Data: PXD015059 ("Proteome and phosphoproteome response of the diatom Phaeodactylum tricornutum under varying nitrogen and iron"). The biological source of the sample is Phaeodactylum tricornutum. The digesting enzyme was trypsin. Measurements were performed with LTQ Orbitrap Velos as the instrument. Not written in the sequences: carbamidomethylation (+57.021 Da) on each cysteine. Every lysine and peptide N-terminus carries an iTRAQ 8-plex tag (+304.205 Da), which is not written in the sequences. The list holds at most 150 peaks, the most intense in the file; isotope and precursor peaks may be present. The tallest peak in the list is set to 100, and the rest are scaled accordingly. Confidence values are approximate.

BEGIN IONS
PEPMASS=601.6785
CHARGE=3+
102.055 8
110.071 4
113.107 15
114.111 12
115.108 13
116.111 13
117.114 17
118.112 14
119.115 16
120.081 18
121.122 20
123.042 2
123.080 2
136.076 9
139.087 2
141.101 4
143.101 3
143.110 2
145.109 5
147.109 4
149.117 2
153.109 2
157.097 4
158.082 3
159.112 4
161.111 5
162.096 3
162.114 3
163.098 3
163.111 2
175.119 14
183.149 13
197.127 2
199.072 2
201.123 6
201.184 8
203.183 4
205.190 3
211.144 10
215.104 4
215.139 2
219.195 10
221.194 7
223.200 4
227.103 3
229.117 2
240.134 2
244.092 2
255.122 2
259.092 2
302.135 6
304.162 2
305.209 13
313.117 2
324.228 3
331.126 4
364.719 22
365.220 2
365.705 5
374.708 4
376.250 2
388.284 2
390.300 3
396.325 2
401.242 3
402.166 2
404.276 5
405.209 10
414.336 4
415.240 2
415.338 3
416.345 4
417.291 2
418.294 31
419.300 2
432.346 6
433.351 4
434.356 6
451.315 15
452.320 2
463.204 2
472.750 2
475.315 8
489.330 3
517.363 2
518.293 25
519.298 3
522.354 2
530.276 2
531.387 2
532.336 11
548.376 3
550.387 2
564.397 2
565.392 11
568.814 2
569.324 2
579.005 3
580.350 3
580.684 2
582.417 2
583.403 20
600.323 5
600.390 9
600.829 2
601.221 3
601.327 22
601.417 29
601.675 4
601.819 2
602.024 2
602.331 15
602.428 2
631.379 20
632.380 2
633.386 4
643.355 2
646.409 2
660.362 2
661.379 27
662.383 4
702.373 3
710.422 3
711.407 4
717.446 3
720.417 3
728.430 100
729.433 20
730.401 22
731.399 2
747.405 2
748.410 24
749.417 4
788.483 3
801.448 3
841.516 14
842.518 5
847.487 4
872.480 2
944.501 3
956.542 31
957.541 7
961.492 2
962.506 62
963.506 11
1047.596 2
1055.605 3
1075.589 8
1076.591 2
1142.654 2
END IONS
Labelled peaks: y(1) 175.119, y(2) 304.162, y(3) 405.209, y(4) 518.293, y(5) 631.379, y(6) 728.430, y(6)++ 364.719, y(7) 841.516, y(8) 956.542, y(9) 1055.605, y(10) 1142.654, b(1) 418.294, b(2) 475.315, b(3) 532.336, b(4) 661.379, b(5) 748.410, b(6) 847.487, b(7) 962.506, b(8) 1075.589, y(6)-H2O 710.422, y(6)-NH3 711.407, b(5)-H2O 730.401, b(7)-H2O 944.501, a(1) 390.300, a(4) 633.386, a(5) 720.417, a(8) 1047.596, prec+++ 601.675, internal-LP-CO 183.149, internal-LT-H2O 197.127, internal-DL-CO 201.123, internal-LP 211.144, internal-VD 215.104, internal-LT 215.139, internal-DL 229.117, internal-GGE 244.092, internal-SVD 302.135, internal-LPL 324.228, internal-GGES 331.126, E immonium 102.055, reporter ion 113.107, reporter ion 114.111, reporter ion 115.108, reporter ion 116.111, reporter ion 117.114, reporter ion 118.112, reporter ion 119.115, reporter ion 121.122, y(6)++ 13C 365.220, b(1) 13C 419.300, y(4) 13C 519.298, y(5) 13C 632.380, b(4) 13C 662.383, y(6) 13C 729.433, b(5)-H2O 13C 731.399, b(5) 13C 749.417, y(7) 13C 842.518, y(8) 13C 957.541, b(7) 13C 963.506, b(8) 13C 1076.591
Putative IDs:
  LGGESVDLPLLTER [0.99]
Molecular formula: C72[13C]7H135N20[15N]O26; Precursor error: +2.5 ppm; Bonds covered: 13 of 13; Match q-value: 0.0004; Organism: Phaeodactylum tricornutum; Precursor neutral mass: 1802.014 Da; Order not fixed by the main ion series: none